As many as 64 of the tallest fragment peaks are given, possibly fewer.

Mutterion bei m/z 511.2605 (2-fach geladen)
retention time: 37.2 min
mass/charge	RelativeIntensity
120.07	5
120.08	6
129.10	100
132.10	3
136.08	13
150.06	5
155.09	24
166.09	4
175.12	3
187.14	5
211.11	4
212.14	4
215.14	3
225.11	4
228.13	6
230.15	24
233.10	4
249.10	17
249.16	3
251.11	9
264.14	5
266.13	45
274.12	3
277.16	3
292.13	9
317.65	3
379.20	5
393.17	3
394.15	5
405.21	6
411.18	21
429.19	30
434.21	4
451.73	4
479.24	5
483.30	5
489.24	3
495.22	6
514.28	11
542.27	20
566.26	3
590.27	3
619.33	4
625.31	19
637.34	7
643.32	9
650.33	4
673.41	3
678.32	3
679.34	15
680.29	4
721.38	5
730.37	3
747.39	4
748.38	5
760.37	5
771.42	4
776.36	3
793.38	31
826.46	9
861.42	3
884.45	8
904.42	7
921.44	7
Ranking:
1. HQYITKMT | 0.99
Explained intensity: 38% | Protein match: Golgi apparatus protein 1 (GLG1, Q92896)
Fragment assignments: y1 at 120.07; imm(Y) at 136.08; y2-H2O at 233.10; b2-NH3 at 249.10; y2 at 251.11; b2 at 266.13; y3 at 379.20; internal-QYI at 405.21; b3-H2O at 411.18; b3 at 429.19; b7 2+ at 451.73; a4 at 514.28; b4 at 542.27; b5-H2O at 625.31; b5 at 643.32; b6 at 771.42; y7 at 884.45

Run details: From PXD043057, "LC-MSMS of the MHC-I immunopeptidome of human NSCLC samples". The sample derives from Homo sapiens. Which protease was used? None; the peptides were measured undigested. Analysis was carried out on orbitrap.